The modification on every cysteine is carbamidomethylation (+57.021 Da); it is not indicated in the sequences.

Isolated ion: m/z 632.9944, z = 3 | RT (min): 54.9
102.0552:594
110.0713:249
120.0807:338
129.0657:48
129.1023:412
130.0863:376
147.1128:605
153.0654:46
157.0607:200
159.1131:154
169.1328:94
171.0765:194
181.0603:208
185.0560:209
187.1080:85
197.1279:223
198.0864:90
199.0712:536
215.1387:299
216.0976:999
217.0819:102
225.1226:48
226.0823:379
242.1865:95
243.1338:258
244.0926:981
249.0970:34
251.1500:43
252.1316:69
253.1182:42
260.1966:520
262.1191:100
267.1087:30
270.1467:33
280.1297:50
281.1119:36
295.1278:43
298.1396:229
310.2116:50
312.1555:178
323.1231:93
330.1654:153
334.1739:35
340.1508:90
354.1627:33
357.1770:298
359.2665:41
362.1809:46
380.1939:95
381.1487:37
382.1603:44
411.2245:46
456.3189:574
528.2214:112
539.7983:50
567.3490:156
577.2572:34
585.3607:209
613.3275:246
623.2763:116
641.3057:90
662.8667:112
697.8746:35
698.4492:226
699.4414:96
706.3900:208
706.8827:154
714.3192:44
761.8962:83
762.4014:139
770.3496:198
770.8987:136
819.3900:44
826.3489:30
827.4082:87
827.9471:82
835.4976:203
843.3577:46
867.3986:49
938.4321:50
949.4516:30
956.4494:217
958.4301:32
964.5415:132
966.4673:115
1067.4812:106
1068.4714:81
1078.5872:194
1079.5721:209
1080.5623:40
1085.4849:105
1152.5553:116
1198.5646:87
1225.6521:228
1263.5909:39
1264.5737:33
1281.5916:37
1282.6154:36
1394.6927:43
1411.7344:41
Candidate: NELESVFNQ[Deamidated]HIEPVLK
Est. probability: 65%
Other candidates: NELESVFN[Deamidated]QHIEPVLK 30%
Source protein: Uncharacterized protein (PV946_15865, A0AAP3YGA9)
Taxon: Bacillus amyloliquefaciens
Observed mass: 1895.961 Da
Ion assignments (best match): 216.0976 is a2, 244.0926 is b2, 147.1128 is y1, 102.0552 is Imm-E, 456.3189 is y4, 199.0712 is ES-H2O internal, 260.1966 is y2, 129.1023 is y1-H2O, 226.0823 is b2-H2O, 130.0863 is y1-NH3, 120.0807 is Imm-F, 215.1387 is EL-CO internal, 357.1770 is b3, 243.1338 is EL internal, 110.0713 is Imm-H, 613.3275 is y10^2, 1225.6521 is y10, 698.4492 is y6, 197.1279 is PV internal, 585.3607 is y5, 706.3900 is y12^2, 835.4976 is y7, 1078.5872 is y9, 312.1555 is LES-H2O internal, 567.3490 is y5-H2O, 159.1131 is SV-CO internal, 330.1654 is LES internal, 762.4014 is y13-H2O^2 13C, 770.8987 is y13^2, 964.5415 is y8, 662.8667 is y11^2, 528.2214 is FNQ[Deamidated]H internal, 217.0819 is ES internal, 262.1191 is FN internal, 380.1939 is Q[Deamidated]HI internal, 242.1865 is y2-H2O, 169.1328 is PV-CO internal, 340.1508 is b3-NH3, 187.1080 is SV internal, 761.8962 is y13-H2O^2, 310.2116 is PVL internal, 539.7983 is y9^2, 225.1226 is EL-H2O internal, 819.3900 is b7, 251.1500 is HI internal, 359.2665 is y3, 381.1487 is NQ[Deamidated]H internal, 697.8746 is y12-NH3^2, 334.1739 is SVF internal, 267.1087 is Q[Deamidated]H internal

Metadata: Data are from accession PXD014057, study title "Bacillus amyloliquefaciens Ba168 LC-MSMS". The material is from Bacillus amyloliquefaciens. The sample: strain: Ba168 (CGMCC 6462); material: culture supernatant proteins; medium: inorganic nitrogen medium (glucose, ammonium sulfate); time: 72 h; extract: ammonium sulfate precipitate, tryptic digest. enzyme=trypsin. Measured on Q Exactive.